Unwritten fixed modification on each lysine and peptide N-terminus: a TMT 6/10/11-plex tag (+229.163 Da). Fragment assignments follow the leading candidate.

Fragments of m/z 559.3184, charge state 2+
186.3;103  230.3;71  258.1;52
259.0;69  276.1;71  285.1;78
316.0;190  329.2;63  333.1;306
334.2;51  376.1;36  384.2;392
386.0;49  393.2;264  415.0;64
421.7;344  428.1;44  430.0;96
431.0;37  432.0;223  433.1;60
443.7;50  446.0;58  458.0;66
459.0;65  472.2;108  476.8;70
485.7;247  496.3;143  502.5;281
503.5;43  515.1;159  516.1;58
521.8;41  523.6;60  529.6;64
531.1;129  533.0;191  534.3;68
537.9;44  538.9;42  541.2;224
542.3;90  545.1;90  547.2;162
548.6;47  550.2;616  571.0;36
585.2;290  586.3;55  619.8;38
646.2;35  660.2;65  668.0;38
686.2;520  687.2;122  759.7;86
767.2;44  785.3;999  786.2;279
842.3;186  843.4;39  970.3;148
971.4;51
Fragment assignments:
276.1 y2
316.0 y3-NH3
333.1 y3
415.0 y4-NH3
432.0 y4
433.1 y4 13C
472.2 b2
515.1 y5-H2O
533.0 y5
550.2 prec-H2O++
585.2 b3
586.3 b3 13C
646.2 y6
686.2 b4
687.2 b4 13C
767.2 b5-H2O
785.3 b5
786.2 b5 13C
842.3 b6
843.4 b6 13C
970.3 b7
971.4 b7 13C
Top hit: ELLTVGQE, 0.99
Mods: only the fixed ones
Calculated mass: 1116.6229 Da
Mass error: -0.6 ppm
Explained intensity: 53%
Protein match: Sorting nexin-9 (SNX9, Q9Y5X1)
Neutral mass: 1116.622 Da

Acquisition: Biological source: Homo sapiens. Sample details: strain: WM3918; material: melanoma cells; genotype: CRKL overexpression; extract: anti-V5 immunoprecipitation; multiplexed groups: V5-tagged CRKL bait (6 replicates) and untagged CRKL control (5 replicates). Digestion of the proteins employed trypsin. Mass spectrometer: Orbitrap Fusion Lumos. Fragmentation method: CID. The fragment scans are low resolution (about ±0.5 m/z).